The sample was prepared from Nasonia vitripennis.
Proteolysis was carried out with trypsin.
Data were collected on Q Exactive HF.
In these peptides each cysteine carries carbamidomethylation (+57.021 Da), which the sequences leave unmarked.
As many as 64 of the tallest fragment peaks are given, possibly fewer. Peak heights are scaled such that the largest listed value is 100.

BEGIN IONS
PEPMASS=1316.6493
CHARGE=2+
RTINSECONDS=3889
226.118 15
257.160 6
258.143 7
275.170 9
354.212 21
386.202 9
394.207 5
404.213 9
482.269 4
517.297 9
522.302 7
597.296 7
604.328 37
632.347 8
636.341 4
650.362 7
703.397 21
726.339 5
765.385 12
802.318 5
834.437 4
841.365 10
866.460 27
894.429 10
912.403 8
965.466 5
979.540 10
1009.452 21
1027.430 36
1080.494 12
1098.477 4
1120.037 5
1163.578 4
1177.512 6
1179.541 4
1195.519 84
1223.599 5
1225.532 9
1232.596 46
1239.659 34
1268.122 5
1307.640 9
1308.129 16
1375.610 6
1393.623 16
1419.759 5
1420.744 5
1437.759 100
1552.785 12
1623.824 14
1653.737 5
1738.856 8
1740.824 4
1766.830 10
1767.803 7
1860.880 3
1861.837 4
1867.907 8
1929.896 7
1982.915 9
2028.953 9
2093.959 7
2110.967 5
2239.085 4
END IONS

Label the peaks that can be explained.
275.170  y2
404.213  y3
517.297  y4
604.328  y5
703.397  y6
866.460  y7
979.540  y8
1239.659  y10
1437.759  y12
1552.785  y13
1623.824  y14
1738.856  y15
1867.907  y16
1982.915  y17
2110.967  y18
2239.085  y19
1120.037  y19^2+
1232.596  y21^2+
1268.122  y22^2+
394.207  b4
522.302  b5
650.362  b6
765.385  b7
894.429  b8
1009.452  b9
1080.494  b10
1195.519  b11
1393.623  b13
1653.737  b15
1766.830  b16
1929.896  b17
2028.953  b18
257.160  y2-H2O
258.143  y2-NH3
386.202  y3-H2O
1419.759  y12-H2O
1420.744  y12-NH3
2093.959  y18-NH3
1223.599  y21-H2O^2+
632.347  b6-H2O
1177.512  b11-H2O
1375.610  b13-H2O
1307.640  precursor-H2O^2+
1308.129  precursor-NH3^2+
226.118  PQ internal
354.212  PQK internal
482.269  PQKQ internal
597.296  PQKQD internal
636.341  PYLYV internal
726.339  PQKQDE internal

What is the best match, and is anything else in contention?
PAPQKQDEDADPTPYLYVSLEQK, 99%

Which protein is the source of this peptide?
Myosin heavy chain, muscle (A0A7M7PYU5), residues 2 to 24; number of other genes with the same peptide: 28.

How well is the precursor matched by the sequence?
With a calculated m/z of 1316.6425, the error comes to +5.2 ppm.

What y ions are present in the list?
y2, y3, y4, y5, y6, y7, y8, y10, y12, y13, y14, y15, y16, y17, y18, y19, y21 and y22.

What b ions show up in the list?
b4, b5, b6, b7, b8, b9, b10, b11, b13, b15, b16, b17 and b18.